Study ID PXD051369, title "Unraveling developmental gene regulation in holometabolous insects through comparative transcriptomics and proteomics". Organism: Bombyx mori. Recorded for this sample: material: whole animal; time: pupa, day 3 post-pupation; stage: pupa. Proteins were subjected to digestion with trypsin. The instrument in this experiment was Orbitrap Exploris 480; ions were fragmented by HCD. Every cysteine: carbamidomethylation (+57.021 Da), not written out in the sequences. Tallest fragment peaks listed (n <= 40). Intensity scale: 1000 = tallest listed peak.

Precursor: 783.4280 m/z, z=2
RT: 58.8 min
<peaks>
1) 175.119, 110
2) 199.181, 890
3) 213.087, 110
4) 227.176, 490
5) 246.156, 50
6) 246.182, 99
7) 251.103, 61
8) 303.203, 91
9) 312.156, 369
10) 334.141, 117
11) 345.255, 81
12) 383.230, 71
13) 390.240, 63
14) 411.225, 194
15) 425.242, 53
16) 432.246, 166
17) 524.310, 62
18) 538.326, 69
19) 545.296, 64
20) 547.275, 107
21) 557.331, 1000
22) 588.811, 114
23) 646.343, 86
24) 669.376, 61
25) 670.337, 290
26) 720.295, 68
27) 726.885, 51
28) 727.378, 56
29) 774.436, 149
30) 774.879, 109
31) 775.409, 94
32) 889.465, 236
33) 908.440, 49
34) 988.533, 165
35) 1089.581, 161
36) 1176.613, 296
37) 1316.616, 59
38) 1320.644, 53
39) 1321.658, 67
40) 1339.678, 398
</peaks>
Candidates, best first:
#1 LIYSTVDKVDEGVK, 0.99
Modified residues: none; Chemical formula: C70H116N16O24; Error: +4.2 ppm; Intensity explained: 59%; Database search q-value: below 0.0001; Species: Bombyx mori; Precursor neutral mass: 1564.841 Da; Order not fixed by the main ion series: V13-K14
Peak identities:
<peaks>
1) 175.119, 110 "?"
2) 199.181, 890 "a2"
3) 213.087, 110 "?"
4) 227.176, 490 "b2"
5) 246.156, 50 "?"
6) 246.182, 99 "y2"
7) 251.103, 61 "internal-YS"
8) 303.203, 91 "y3"
9) 312.156, 369 "?"
10) 334.141, 117 "?"
11) 345.255, 81 "?"
12) 383.230, 71 "?"
13) 390.240, 63 "b3"
14) 411.225, 194 "?"
15) 425.242, 53 "?"
16) 432.246, 166 "y4"
17) 524.310, 62 "?"
18) 538.326, 69 "?"
19) 545.296, 64 "y10 2+"
20) 547.275, 107 "y5"
21) 557.331, 1000 "?"
22) 588.811, 114 "y11 2+"
23) 646.343, 86 "y6"
24) 669.376, 61 "?"
25) 670.337, 290 "y12 2+"
26) 720.295, 68 "?"
27) 726.885, 51 "y13 2+"
28) 727.378, 56 "?"
29) 774.436, 149 "y7"
30) 774.879, 109 "?"
31) 775.409, 94 "?"
32) 889.465, 236 "y8"
33) 908.440, 49 "?"
34) 988.533, 165 "y9"
35) 1089.581, 161 "y10"
36) 1176.613, 296 "y11"
37) 1316.616, 59 "?"
38) 1320.644, 53 "?"
39) 1321.658, 67 "y12-H2O"
40) 1339.678, 398 "y12"
</peaks>